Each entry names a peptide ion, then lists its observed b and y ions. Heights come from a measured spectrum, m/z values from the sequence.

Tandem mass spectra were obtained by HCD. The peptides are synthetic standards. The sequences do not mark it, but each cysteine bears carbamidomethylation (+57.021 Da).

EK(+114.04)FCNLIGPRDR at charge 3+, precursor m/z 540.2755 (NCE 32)
745.388 (int. 3) <y11(2+)>
624.319 (int. 100) <y10(2+)>
600.321 (int. 2) <y5>
550.785 (int. 37) <y9(2+)>
519.256 (int. 2) <b3>
470.770 (int. 11) <y8(2+)>
413.748 (int. 4) <y7(2+)>
372.188 (int. 2) <b2>
357.206 (int. 3) <y6(2+)>
300.664 (int. 8) <y5(2+)>
175.119 (int. 7) <y1>

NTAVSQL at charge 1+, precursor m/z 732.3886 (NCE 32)
601.294 (int. 3) <b6>
473.235 (int. 4) <b5>
386.203 (int. 21) <b4>
347.193 (int. 11) <y3>
287.135 (int. 58) <b3>
260.160 (int. 8) <y2>
216.098 (int. 100) <b2>

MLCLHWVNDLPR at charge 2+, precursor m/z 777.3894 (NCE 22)
1282.607 (int. 14) <b10>
1169.523 (int. 65) <b9>
1149.616 (int. 8) <y9>
1036.532 (int. 36) <y8>
940.453 (int. 19) <b7>
899.473 (int. 57) <y7>
841.385 (int. 37) <b6>
713.394 (int. 29) <y6>
655.305 (int. 100) <b5>
614.326 (int. 24) <y5>
518.770 (int. 6) <y8(2+)>
518.247 (int. 6) <b4>
405.162 (int. 27) <b3>
385.256 (int. 90) <y3>
272.172 (int. 24) <y2>
245.132 (int. 5) <b2>

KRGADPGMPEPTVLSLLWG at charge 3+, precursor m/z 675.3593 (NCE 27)
1039.499 (int. 1) <b10>
881.980 (int. 100) <b17(2+)>
825.438 (int. 40) <b16(2+)>
813.404 (int. 5) <b8>
768.896 (int. 14) <b15(2+)>
725.380 (int. 8) <b14(2+)>
668.838 (int. 8) <b13(2+)>
619.303 (int. 2) <b12(2+)>
528.289 (int. 6) <b5>
520.253 (int. 2) <b10(2+)>
407.205 (int. 5) <b8(2+)>
375.203 (int. 3) <y3>
262.119 (int. 33) <y2>

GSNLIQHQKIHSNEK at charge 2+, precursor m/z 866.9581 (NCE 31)
1361.728 (int. 21) <y11>
1256.686 (int. 36) <b11>
1248.644 (int. 57) <y10>
1120.586 (int. 100) <y9>
1119.627 (int. 43) <b10>
983.527 (int. 36) <y8>
878.448 (int. 29) <b8>
855.468 (int. 36) <y7>
794.931 (int. 14) <y13(2+)>
793.905 (int. 93) <b14(2+)>
750.389 (int. 36) <b7>
737.910 (int. 21) <y12(2+)>
729.384 (int. 29) <b13(2+)>
727.373 (int. 36) <y6>
681.368 (int. 29) <y11(2+)>
614.289 (int. 86) <y5>
485.272 (int. 29) <b5>
477.230 (int. 64) <y4>
372.188 (int. 100) <b4>
259.104 (int. 64) <b3>
147.113 (int. 14) <y1>

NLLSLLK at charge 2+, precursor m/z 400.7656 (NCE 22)
686.481 (int. 7) <y6>
573.397 (int. 100) <y5>
460.313 (int. 30) <y4>
373.281 (int. 3) <y3>
343.744 (int. 4) <y6(2+)>
341.218 (int. 6) <b3>
287.202 (int. 2) <y5(2+)>
260.197 (int. 7) <y2>
228.134 (int. 27) <b2>
147.113 (int. 6) <y1>

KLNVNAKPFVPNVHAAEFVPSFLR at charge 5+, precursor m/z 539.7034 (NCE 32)
1111.662 (int. 2) <b10>
989.039 (int. 2) <b18(2+)>
915.505 (int. 11) <b17(2+)>
850.983 (int. 2) <b16(2+)>
815.465 (int. 3) <b15(2+)>
779.946 (int. 4) <b14(2+)>
768.473 (int. 10) <b7>
711.417 (int. 8) <b13(2+)>
661.883 (int. 2) <b12(2+)>
659.695 (int. 10) <b18(3+)>
640.378 (int. 8) <b6>
619.356 (int. 100) <y5>
610.672 (int. 66) <b17(3+)>
569.341 (int. 2) <b5>
567.658 (int. 20) <b16(3+)>
556.335 (int. 10) <b10(2+)>
543.979 (int. 16) <b15(3+)>
533.290 (int. 2) <y9(2+)>
522.303 (int. 41) <y4>
520.300 (int. 12) <b14(3+)>
506.801 (int. 4) <b9(2+)>
455.298 (int. 3) <b4>
435.271 (int. 12) <y3>
433.266 (int. 2) <b8(2+)>
310.182 (int. 52) <y5(2+)>
288.203 (int. 3) <y2>
242.186 (int. 2) <b2>
175.119 (int. 8) <y1>

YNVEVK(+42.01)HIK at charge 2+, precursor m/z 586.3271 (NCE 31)
1008.584 (int. 21) <y8>
912.457 (int. 6) <b7>
894.541 (int. 70) <y7>
795.472 (int. 82) <y6>
666.430 (int. 52) <y5>
567.361 (int. 30) <y4>
506.225 (int. 2) <b4>
504.795 (int. 13) <y8(2+)>
447.774 (int. 18) <y7(2+)>
398.240 (int. 2) <y6(2+)>
397.256 (int. 24) <y3>
377.182 (int. 11) <b3>
278.114 (int. 100) <b2>
260.197 (int. 7) <y2>
147.113 (int. 15) <y1>